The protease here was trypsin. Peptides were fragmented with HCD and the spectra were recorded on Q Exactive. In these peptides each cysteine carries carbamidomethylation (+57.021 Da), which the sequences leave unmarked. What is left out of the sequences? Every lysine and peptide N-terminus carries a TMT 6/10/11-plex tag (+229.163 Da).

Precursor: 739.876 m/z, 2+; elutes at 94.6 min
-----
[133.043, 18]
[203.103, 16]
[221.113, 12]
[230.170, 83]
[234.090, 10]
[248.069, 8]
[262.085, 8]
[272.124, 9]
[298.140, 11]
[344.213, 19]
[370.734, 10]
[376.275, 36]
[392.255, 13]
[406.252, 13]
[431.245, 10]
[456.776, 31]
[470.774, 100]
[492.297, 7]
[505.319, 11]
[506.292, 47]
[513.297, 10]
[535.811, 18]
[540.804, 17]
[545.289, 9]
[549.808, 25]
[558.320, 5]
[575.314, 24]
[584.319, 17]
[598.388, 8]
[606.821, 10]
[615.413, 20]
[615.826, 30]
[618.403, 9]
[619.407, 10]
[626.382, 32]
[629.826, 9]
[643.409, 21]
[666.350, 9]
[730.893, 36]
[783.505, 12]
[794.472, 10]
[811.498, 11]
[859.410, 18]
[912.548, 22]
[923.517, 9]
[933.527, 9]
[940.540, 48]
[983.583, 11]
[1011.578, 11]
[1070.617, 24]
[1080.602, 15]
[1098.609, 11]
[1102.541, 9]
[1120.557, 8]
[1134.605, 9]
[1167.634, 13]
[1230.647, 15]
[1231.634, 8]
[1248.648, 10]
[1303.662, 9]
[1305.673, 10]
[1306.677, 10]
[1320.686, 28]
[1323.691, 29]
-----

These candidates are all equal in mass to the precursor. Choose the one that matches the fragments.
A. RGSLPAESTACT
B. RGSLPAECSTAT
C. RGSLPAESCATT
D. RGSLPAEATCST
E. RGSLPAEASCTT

Best fit: E
Compare the matched b and y ions: 5 for A, 5 for B, 7 for C, 7 for D and 11 for E.

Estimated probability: 0.98
Annotation: Imm-C(cam) = 133.043 | y(2)-H2O = 203.103 | y(2) = 221.113 | whole tag = 230.170 | AEA internal = 272.124 | PAE internal = 298.140 | b(6)^2 = 406.252 | b(7)^2 = 470.774 | b(8)^2 = 506.292 | b(3)-NH3 = 513.297 | b(9)-H2O^2 = 540.804 | b(9)^2 = 549.808 | a(4) = 615.413 | b(4)-NH3 = 626.382 | b(10)^2 = 629.826 | b(4) = 643.409 | a(6) = 783.505 | b(6)-NH3 = 794.472 | b(6) = 811.498 | a(7) = 912.548 | b(7)-NH3 = 923.517 | b(7) = 940.540 | a(8) = 983.583 | b(8) = 1011.578 | a(9) = 1070.617 | b(9)-H2O = 1080.602 | b(9) = 1098.609